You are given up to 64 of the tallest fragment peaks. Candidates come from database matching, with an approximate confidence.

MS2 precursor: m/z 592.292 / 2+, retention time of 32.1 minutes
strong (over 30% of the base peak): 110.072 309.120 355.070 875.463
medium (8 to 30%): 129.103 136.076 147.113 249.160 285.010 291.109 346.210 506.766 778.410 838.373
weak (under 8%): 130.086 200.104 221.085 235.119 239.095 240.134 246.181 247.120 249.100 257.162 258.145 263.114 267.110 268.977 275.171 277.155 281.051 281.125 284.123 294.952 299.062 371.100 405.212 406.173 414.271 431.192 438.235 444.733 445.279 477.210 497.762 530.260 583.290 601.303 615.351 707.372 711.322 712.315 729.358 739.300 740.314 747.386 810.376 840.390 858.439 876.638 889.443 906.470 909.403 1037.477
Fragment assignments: y1+ = 147.113 | y2+ = 275.171 | y3+ = 346.210 | y4+ = 445.279 | y6+ = 707.372 | y7+ = 778.410 | y8+ = 875.463 | y8++ = 438.235 | y9++ = 506.766 | b2+ = 309.120 | b3+ = 406.173 | b4+ = 477.210 | b6+ = 739.300 | b7+ = 838.373 | b8+ = 909.403 | b9+ = 1037.477 | y1-H2O+ = 129.103 | y1-NH3+ = 130.086 | y2-H2O+ = 257.162 | y2-NH3+ = 258.145 | y8-NH3+ = 858.439 | y9-H2O++ = 497.762 | b2-H2O+ = 291.109 | a2+ = 281.125 | a7+ = 810.376 | precursor-H2O++ = 583.290 | AQ internal = 200.104 | HP internal = 235.119 | PAD internal = 284.123 | PADF internal = 431.192 | PADFV internal = 530.260 | PADFVA internal = 601.303 | imm. H = 110.072
Putative peptide: (+42.01)-EHPADFVAQK [confident]
PTMs: acetylation on the N-terminus
Chemical formula: C53H78N14O17
Share of listed intensity explained: 70%
Backbone bonds with an ion: 8 of 9
Precursor neutral mass: 1182.569 Da
Order taken from the database: D5-F6

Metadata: Organism: Homo sapiens. Enzymatic digestion was performed using trypsin. Fragmented using HCD.